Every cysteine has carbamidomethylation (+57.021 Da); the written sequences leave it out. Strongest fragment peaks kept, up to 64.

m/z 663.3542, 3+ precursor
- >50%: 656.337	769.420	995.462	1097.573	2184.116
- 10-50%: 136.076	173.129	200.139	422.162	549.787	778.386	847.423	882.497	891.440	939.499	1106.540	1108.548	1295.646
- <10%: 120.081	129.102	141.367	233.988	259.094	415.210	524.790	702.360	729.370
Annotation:
129.102 → y1-H2O
656.337 → b5
769.420 → b6
778.386 → y6
882.497 → b7
1097.573 → b9
1106.540 → y9
Rank 1: LREQEIISQLM(ox)QLENK (prob. 90%)
PTMs: oxidation on M11 | Formula: C84H146N24O29S | Theoretical neutral mass: 1987.0408 Da | Matched intensity: 38% | Bonds covered: 5 of 15 | Order taken from the database: L1-E5, S8-Q9, M11-K16

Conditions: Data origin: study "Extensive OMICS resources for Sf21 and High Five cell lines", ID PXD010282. Species in the dataset: Spodoptera frugiperda and Trichoplusia ni. Conditions of this sample: strain: High Five; material: cells; extract: tryptic peptides, high pH reversed-phase prefractionated; method: MaxQuant Andromeda peak list, HCD FTMS. Digest: trypsin. Multiply charged fragments may be listed at their singly charged m/z, since the data were charge-deconvoluted.